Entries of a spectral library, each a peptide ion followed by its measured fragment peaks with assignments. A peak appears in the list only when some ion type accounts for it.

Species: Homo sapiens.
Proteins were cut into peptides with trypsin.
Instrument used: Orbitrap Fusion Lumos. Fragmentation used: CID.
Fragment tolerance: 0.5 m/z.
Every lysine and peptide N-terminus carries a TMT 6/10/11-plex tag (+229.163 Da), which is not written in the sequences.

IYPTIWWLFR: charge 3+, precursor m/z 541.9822
322.22 570 y2
400.35 700 b5-H2O^2
404.23 999 y5^2
409.42 145 b5^2
435.38 865 y3
436.23 319 y3+i
502.41 476 b6^2 or y7-H2O^2
506.34 469 b2
507.29 191 b2+i
536.05 834 precursor-H2O^3
595.35 593 b7^2
621.35 724 y4
622.34 192 y4+i
651.88 722 b8^2
704.40 247 b4
725.55 367 b9^2
807.45 695 y5
808.51 153 y5+i
817.43 887 b5
818.37 156 b5+i
1003.51 237 b6
Probability: 0.99

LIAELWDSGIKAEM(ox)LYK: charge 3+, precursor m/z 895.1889
656.48 258 b4
769.52 261 b5
807.70 999 y10^2
842.91 247 b11^2
878.68 281 b12^2
943.25 373 b13^2
1070.58 692 b7
1071.57 367 b7+i
1114.89 347 y15^2
1171.51 370 y16^2
Probability: 0.99